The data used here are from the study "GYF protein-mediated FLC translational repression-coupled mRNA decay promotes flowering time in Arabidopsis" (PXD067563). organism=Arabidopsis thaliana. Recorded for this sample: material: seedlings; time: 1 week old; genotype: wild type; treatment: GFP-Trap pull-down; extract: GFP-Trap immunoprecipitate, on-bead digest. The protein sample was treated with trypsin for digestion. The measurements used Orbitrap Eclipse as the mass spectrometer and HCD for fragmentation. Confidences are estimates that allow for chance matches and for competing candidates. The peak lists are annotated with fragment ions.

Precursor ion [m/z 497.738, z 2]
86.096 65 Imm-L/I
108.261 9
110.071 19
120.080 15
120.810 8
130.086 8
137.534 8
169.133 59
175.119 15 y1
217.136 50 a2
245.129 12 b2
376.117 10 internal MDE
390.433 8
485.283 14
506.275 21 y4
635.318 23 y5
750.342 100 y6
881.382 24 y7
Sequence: LMDEMLSR
Confidence: high, 99%
Formula: C40H71N11O14S2 | Explained intensity: 68% | Bonds covered: 5 of 7 | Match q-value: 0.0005 | Observed mass: 993.461 Da